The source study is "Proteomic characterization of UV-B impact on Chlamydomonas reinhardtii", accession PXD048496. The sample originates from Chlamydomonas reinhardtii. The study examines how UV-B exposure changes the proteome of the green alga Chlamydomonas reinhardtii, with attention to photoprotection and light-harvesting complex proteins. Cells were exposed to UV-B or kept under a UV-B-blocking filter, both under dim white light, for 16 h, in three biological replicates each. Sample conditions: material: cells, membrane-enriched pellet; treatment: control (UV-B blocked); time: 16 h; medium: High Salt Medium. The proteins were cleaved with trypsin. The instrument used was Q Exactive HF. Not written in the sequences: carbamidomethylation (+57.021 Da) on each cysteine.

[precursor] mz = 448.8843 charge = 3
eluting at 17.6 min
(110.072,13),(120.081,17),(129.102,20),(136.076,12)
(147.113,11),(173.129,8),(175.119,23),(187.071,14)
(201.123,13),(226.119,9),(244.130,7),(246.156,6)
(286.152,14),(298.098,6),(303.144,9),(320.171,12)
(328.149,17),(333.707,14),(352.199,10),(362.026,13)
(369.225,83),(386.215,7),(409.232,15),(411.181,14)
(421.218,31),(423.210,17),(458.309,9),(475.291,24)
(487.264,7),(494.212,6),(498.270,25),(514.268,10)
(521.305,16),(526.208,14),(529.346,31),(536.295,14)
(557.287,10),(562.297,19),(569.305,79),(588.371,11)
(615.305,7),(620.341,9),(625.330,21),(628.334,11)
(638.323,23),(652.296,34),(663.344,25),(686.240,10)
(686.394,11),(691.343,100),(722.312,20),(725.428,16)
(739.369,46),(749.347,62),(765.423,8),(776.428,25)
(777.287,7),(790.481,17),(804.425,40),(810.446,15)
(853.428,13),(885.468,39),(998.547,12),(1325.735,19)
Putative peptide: ACDLCHITLNK, 90%
PTMs: only the fixed ones; Monoisotopic mass: 1343.6326 Da; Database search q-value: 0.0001; Source protein: Serine hydroxymethyltransferase (CHLRE_06g293950v5, A0A2K3DQH9); Position in protein: 381-391; Taxon: Chlamydomonas reinhardtii; Measured neutral mass: 1343.631 Da; Stretches of unproven order: A1-C2, T8-N10
Interpreted peaks: y1 = 147.113 | y4 = 475.291 | y5 = 588.371 | y6 = 725.428 | y7 = 885.468 | y8 = 998.547 | y9(2+) = 557.287 | y1-H2O = 129.102 | y2-NH3 = 244.130 | immonium H = 110.072